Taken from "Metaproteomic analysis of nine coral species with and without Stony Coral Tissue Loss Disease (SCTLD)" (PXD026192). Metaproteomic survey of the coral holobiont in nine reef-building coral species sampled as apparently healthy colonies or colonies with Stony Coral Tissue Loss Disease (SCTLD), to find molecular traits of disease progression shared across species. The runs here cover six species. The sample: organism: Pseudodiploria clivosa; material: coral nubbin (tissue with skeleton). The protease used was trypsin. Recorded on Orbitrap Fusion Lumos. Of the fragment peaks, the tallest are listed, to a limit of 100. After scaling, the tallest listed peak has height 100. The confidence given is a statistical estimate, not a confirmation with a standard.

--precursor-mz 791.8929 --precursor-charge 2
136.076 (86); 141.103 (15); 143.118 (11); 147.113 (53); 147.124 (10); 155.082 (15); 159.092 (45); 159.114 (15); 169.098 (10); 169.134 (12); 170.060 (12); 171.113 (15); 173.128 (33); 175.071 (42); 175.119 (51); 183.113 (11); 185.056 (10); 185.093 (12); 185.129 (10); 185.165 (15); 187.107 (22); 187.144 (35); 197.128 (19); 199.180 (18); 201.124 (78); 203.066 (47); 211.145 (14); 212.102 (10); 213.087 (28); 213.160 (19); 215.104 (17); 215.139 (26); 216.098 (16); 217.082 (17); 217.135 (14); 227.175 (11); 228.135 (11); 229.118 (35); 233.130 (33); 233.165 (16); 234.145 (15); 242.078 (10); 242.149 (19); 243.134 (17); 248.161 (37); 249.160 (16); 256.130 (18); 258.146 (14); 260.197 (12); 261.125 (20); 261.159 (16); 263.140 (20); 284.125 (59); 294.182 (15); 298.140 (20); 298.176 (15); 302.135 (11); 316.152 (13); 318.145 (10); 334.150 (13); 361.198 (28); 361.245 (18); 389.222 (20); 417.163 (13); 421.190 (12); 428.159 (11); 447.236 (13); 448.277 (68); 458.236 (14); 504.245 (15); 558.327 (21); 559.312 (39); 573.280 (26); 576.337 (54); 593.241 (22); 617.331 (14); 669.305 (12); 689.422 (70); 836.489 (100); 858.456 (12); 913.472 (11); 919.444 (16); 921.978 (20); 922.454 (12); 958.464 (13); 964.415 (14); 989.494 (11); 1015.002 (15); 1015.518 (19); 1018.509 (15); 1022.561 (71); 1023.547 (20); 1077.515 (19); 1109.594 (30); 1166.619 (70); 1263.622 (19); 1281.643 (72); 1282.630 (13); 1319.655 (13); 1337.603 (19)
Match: N[Deamidated]SVN[Deamidated]GSWFIQSLTK
Estimated confidence: very strong, 98%
Formula: C71H107N17O24; Calculated monoisotopic mass: 1581.7675 Da; Observed mass: 1581.771 Da; Residues the ladder does not order: N1-S2
Matched peaks:
147.11  y1+
159.09  imm. W
175.07  a2+
185.06  b2-H2O+
203.07  b2+
248.16  y2+
284.13  b3-H2O+
302.14  b3+
361.25  y3+
417.16  b4+
421.19  internal SWF
447.24  internal WFI
448.28  y4+
558.33  y5-H2O+
559.31  y5-NH3+
576.34  y5+
689.42  y6+
836.49  y7+
1022.56  y8+
1109.59  y9+
1166.62  y10+
1263.62  y11-H2O+
1281.64  y11+